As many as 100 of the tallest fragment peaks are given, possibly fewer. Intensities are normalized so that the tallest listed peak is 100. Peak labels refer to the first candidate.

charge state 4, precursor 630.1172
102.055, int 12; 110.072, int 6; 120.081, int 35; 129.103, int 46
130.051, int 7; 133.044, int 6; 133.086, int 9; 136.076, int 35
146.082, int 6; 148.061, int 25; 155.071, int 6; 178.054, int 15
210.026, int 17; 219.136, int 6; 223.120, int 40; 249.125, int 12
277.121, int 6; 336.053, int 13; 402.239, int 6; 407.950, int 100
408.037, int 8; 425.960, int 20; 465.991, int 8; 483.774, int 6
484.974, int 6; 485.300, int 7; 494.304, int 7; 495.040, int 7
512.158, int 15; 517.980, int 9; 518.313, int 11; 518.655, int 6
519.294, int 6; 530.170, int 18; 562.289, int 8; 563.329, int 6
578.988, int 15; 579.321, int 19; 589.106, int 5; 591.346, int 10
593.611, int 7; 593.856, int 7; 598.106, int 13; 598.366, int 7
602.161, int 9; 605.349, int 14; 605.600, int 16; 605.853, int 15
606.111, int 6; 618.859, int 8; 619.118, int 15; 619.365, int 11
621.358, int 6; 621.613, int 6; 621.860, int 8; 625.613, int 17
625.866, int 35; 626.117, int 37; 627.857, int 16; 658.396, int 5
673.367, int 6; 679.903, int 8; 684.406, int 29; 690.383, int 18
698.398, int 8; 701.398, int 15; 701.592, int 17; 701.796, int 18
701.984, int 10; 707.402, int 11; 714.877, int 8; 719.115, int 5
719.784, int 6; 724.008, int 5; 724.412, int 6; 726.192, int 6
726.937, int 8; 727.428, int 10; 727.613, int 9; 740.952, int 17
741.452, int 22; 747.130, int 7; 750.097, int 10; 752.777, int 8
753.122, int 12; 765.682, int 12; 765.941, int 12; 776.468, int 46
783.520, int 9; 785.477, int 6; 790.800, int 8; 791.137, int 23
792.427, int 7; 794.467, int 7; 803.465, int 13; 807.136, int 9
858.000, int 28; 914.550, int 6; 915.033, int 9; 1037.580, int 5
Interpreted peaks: 102.055 is imm E, 129.103 is a_2, 130.051 is y_1-H2O, 136.076 is imm Y, 148.061 is y_1, 402.239 is y_7²⁺, 483.774 is y_8²⁺, 494.304 is b_13³⁺, 517.980 is b_14³⁺, 518.313 is b_14³⁺+i, 519.294 is y_9²⁺, 562.289 is y_5, 578.988 is y_15³⁺, 579.321 is y_15³⁺+i, 605.349 is y_21⁴⁺, 605.600 is y_21⁴⁺+i, 605.853 is y_21⁴⁺+2i, 618.859 is b_11-H2O²⁺, 619.365 is b_11-NH3²⁺, 625.613 is prec-H2O⁴⁺, 625.866 is prec-NH3⁴⁺, 626.117 is prec-NH3⁴⁺+i, 627.857 is b_11²⁺, 673.367 is y_6-NH3, 684.406 is b_12²⁺, 690.383 is y_6, 707.402 is y_18³⁺, 719.115 is b_19³⁺, 740.952 is b_13²⁺, 741.452 is b_13²⁺+i, 750.097 is y_19³⁺, 752.777 is b_20³⁺, 776.468 is b_14²⁺, 783.520 is b_7, 790.800 is b_21³⁺, 794.467 is y_14-H2O²⁺, 803.465 is y_7, 858.000 is b_15²⁺, 914.550 is b_16²⁺, 1037.580 is y_9
Suggested sequence: VGIKKKEERADLIAYLKKATNE
Assignment confidence: near certain
Mods: none
Calculated mass: 2516.4326 Da
Explained intensity: 47%
Bond coverage: 14 of 21
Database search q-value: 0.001
Species: Homo sapiens
Precursor neutral mass: 2516.440 Da
Residues whose order the peaks leave open: G2-I3, K5-E7, E8-D11, K18-A19

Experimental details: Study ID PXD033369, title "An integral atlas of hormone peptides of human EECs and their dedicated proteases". The sample analysed here came from Homo sapiens. The sample: genotype: wild type. Which protease was used? None; the peptides were measured undigested. Recorded on Orbitrap Exploris 480.